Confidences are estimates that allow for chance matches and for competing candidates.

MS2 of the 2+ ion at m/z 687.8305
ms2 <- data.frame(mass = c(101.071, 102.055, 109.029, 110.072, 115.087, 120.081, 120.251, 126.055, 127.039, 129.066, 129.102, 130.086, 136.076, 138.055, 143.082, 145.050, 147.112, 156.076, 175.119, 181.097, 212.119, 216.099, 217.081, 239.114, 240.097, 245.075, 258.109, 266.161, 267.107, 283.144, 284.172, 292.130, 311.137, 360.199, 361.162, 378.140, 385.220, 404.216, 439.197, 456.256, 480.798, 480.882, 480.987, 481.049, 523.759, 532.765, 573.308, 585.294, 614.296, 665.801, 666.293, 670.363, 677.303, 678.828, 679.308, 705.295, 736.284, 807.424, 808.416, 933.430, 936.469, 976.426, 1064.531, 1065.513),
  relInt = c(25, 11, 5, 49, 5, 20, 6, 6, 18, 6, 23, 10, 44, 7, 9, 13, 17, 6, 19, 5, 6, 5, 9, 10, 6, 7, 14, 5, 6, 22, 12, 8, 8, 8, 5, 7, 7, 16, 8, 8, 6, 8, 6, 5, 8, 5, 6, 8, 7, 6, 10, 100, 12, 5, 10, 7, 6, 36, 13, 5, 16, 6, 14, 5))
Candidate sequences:
1. FYQEHPNVANR 0.99
PTMs: none
Chemical formula: C61H87N19O18
Theoretical neutral mass: 1373.6476 Da
Explained intensity: 63%
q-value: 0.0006
Protein: ATP-dependent RNA helicase p62 (Rm62, P19109)
Location: 246-256
Organism: Drosophila melanogaster
Measured neutral mass: 1373.646 Da
Cleavage: one end was not made by the enzyme
Order not fixed by the main ion series: N7-V8, A9-N10
Fragment ions:
175.119  y_1
360.199  y_3
573.308  y_5
670.363  y_6
807.424  y_7
404.216  y_7++
936.469  y_8
1064.531  y_9
532.765  y_9++
614.296  y_10++
311.137  b_2
439.197  b_3
705.295  b_5
523.759  y_9-H2O++
283.144  a_2
677.303  a_5
678.828  precursor-H2O++
679.308  precursor-NH3++
239.114  int(EH-CO)
240.097  int(QE-H2O)
258.109  int(QE)
267.107  int(EH)
292.130  int(YQ)
101.071  imm Q
102.055  imm E
110.072  imm H
120.081  imm F
136.076  imm Y

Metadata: Sample organism: Drosophila melanogaster. Proteins were digested with trypsin. Instrument used: Q Exactive. Fragmentation used: HCD.